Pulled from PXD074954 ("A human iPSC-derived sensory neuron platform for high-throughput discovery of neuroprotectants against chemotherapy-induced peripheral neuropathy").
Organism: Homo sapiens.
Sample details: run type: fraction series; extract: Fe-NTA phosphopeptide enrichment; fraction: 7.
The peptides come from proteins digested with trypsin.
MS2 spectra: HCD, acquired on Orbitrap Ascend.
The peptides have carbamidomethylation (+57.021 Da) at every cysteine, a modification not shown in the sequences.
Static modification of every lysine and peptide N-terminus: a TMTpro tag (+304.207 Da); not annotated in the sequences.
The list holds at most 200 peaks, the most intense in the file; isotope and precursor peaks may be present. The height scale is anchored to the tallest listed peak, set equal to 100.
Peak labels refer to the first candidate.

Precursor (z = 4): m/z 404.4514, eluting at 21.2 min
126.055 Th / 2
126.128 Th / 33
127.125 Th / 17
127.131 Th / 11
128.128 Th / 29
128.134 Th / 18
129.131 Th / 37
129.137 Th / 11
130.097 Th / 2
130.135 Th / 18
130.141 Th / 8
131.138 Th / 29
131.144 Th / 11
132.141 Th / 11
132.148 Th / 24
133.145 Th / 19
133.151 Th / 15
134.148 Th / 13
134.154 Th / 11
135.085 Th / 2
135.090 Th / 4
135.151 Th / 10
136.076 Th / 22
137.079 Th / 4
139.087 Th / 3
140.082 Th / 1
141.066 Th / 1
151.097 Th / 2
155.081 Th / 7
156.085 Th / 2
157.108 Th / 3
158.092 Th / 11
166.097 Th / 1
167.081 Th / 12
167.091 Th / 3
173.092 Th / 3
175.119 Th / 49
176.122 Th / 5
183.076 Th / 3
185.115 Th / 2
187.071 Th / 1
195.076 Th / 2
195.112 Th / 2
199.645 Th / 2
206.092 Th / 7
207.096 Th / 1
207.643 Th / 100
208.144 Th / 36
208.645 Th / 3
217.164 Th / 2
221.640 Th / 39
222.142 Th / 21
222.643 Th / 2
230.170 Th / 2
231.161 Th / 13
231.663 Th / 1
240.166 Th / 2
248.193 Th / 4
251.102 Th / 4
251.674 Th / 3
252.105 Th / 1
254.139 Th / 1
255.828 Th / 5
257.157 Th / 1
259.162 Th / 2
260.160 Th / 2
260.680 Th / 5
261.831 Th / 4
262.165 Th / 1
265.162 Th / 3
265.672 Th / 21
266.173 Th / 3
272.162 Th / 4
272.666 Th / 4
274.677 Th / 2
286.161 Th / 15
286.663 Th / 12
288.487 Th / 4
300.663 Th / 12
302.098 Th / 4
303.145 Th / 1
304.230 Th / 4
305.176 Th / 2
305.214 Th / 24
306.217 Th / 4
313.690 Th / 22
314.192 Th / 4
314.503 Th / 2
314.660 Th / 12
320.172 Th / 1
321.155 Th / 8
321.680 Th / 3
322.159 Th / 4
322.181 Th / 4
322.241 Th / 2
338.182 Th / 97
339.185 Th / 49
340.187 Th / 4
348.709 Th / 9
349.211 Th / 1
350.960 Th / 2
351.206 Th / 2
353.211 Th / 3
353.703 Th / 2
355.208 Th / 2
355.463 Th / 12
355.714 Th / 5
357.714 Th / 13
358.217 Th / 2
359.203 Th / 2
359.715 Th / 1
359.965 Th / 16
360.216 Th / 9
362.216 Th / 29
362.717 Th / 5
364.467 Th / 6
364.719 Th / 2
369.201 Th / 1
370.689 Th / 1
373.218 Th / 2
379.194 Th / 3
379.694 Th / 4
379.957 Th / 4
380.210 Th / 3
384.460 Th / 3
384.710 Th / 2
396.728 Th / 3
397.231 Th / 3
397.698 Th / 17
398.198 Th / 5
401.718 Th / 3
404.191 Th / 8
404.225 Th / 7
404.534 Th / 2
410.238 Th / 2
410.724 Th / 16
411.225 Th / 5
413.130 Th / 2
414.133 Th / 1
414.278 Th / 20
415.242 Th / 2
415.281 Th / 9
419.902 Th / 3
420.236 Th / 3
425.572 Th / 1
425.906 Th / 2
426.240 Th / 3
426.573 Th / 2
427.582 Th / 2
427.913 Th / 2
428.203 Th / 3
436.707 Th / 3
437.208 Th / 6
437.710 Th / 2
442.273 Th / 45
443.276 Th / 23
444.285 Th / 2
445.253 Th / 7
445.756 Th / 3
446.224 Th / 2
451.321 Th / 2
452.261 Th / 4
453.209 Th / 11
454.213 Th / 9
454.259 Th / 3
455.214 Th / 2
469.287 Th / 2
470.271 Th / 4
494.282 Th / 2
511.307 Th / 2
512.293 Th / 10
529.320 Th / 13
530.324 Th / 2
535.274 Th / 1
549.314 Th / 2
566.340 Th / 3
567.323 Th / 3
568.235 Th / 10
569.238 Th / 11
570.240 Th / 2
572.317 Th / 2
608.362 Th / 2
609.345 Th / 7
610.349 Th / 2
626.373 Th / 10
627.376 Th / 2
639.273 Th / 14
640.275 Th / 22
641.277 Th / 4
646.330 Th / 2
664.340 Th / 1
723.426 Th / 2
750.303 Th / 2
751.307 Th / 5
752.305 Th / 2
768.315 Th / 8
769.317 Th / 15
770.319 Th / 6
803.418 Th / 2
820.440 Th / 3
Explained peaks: 175.119 (y1); 529.320 (y4); 265.162 (y4^2+); 626.373 (y5); 313.690 (y5^2+); 723.426 (y6); 362.216 (y6^2+); 231.161 (b1^2+); 314.660 (b2^2+); 157.108 (y1-18); 158.092 (y1-17); 415.242 (y3-17); 511.307 (y4-18); 512.293 (y4-17); 608.362 (y5-18); 609.345 (y5-17); 305.176 (y5-17^2+); 353.211 (y6-18^2+); 353.703 (y6-17^2+); 396.728 (y7-98^2+); 436.707 (y7-18^2+); 445.253 (y8-98^2+); 265.672 (b2-98^2+); 397.698 (b4-98^2+); 446.224 (b5-98^2+); 379.957 (p-98^4+); 355.208 (internal-PTR); 452.261 (internal-PPTR); 549.314 (internal-PPPTR); 305.214 (cleaved tag); 126.128 (reporter); 127.125 (reporter); 127.131 (reporter); 128.128 (reporter); 128.134 (reporter); 129.131 (reporter); 129.137 (reporter); 130.135 (reporter); 130.141 (reporter); 131.138 (reporter); 131.144 (reporter); 132.141 (reporter); 132.148 (reporter); 133.145 (reporter); 133.151 (reporter); 134.148 (reporter); 134.154 (reporter); 135.151 (reporter); 176.122 (y1 M+1); 231.663 (b1^2+ M+1); 266.173 (b2-98^2+ M+1); 306.217 (cleaved tag M+1); 314.192 (y5^2+ M+1); 362.717 (y6^2+ M+1); 380.210 (p-98^4+ M+1); 397.231 (y7-98^2+ M+1); 398.198 (b4-98^2+ M+1); 445.756 (y8-98^2+ M+1); 530.324 (y4 M+1); 610.349 (y5-17 M+1); 627.376 (y5 M+1)
Possible peptides:
1) RS[+79.9663]PS[+79.9663]PPPTRR, high, 99%
Modifications: phosphorylation on S2 and phosphorylation on S4; Chemical formula: C56[13C]7H110N20[15N]2O23P2; Calculated mass: 1613.7765 Da; Error: -0.0 ppm; Intensity explained: 40%; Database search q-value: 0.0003; Organism: Homo sapiens; Order taken from the database: P3-S4, P7-R9